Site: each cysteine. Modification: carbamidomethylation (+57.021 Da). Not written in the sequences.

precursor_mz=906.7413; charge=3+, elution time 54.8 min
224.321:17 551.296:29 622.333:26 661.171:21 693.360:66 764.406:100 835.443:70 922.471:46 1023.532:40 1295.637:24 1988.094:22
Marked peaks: 551.30 (y5); 622.33 (y6); 693.36 (y7); 764.41 (y8); 835.44 (y9); 922.47 (y10); 1023.53 (y11); 1295.64 (y14)
Call: AKEEGNDTIM(ox)CASTGNTSAAAAAYAAR, 0.90
Molecular formula: C108H176N34O44S2
Theoretical neutral mass: 2717.2021 Da
Error: -0.0 ppm
Backbone bonds with an ion: 8 of 26
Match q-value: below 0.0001
Stretches of unproven order: A1-S13, T14-N16, A23-R27

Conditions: Species in the dataset: Escherichia coli and Bacillus subtilis subsp. subtilis 6051-HGW. The sample: strain: ATCC 6051; material: cells; medium: Bacillus minimal medium with glucose; treatment: glucose-2-13C labeling; dose: 0% 13C2 glucose (natural abundance). The proteins underwent trypsin digestion. Mass spectrometer: Q Exactive Plus. Fragmentation method: HCD.